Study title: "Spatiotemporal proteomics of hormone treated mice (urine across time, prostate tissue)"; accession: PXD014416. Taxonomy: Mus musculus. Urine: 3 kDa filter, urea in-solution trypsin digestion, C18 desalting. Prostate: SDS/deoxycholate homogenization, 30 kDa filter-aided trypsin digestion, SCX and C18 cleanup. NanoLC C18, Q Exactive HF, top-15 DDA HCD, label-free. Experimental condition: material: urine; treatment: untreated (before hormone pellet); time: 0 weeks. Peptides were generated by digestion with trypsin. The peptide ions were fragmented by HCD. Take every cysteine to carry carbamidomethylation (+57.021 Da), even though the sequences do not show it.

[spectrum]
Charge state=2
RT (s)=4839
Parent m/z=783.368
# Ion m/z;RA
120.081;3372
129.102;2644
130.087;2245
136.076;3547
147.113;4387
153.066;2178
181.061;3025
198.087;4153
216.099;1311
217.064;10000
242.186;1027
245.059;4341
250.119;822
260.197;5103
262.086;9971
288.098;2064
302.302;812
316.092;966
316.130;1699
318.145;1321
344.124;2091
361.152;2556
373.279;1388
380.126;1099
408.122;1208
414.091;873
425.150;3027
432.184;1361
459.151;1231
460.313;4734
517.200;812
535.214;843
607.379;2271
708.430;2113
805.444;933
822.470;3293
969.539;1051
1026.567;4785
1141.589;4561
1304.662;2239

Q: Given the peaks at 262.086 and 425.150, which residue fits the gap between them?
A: Delta = 163.064; match: tyrosine (Y) (residue mass 163.063).

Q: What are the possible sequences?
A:
1. M[Oxidation]NYDGFNTFSILK [99%]

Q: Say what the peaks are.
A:
immonium F	120.08
y1-H2O	129.10
y1-NH3	130.09
immonium Y	136.08
y1	147.11
b2-CH4SO	198.09
int(NT)	216.10
y2-H2O	242.19
b2-NH3	245.06
y2	260.20
b2	262.09
b3-CH4SO	361.15
y3	373.28
b3-NH3	408.12
b3	425.15
y4	460.31
y5	607.38
y6	708.43
y7-NH3	805.44
y7	822.47
y8	969.54
y9	1026.57
y10	1141.59
y11	1304.66

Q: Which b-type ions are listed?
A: b2 and b3.

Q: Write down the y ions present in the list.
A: y1, y2, y3, y4, y5, y6, y7, y8, y9, y10 and y11.

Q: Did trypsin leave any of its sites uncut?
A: Count: 0.

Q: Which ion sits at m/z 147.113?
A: That peak, m/z 147.113, is y1: the last residue (K), charge 1+.